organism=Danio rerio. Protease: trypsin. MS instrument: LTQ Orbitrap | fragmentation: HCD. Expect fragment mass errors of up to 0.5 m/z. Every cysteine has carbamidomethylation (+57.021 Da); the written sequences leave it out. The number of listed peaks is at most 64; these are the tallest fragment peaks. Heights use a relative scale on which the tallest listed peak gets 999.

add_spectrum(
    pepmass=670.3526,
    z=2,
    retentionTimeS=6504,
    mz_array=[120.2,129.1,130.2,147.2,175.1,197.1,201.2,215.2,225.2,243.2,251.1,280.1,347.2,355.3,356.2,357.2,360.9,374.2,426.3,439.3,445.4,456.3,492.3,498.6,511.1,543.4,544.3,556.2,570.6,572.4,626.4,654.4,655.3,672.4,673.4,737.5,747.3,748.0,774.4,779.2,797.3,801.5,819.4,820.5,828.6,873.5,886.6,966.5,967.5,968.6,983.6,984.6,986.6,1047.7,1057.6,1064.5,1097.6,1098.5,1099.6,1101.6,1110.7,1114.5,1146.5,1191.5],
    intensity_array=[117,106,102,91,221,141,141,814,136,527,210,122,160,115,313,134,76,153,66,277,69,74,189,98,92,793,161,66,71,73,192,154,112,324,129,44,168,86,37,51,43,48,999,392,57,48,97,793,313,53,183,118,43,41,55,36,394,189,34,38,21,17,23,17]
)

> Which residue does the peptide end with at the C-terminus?
Lysine (K).

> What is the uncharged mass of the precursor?
The m/z less the proton mass (1.00728), all multiplied by 2, is 1338.691 Da.

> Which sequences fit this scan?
{"ELMFFEPVTVK": "firm"}

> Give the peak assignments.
{"imm F": 120.2, "y1-H2O": 129.1, "y1": 147.2, "a2": 215.2, "b2-H2O": 225.2, "b2": 243.2, "y3": 347.2, "b3-H2O": 356.2, "b3": 374.2, "y5": 543.4, "y5 M+1": 544.3, "y6-H2O": 654.4, "y6": 672.4, "y6 M+1": 673.4, "b6-H2O": 779.2, "b6": 797.3, "y7-H2O": 801.5, "y7": 819.4, "y7 M+1": 820.5, "y8": 966.5, "y8 M+1": 967.5, "y9": 1097.6, "y9 M+1": 1098.5}

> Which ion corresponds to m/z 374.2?
What appears at m/z 374.2 is b3, namely the first 3 residues (ELM), charge 1+.

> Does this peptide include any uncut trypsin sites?
Zero missed sites.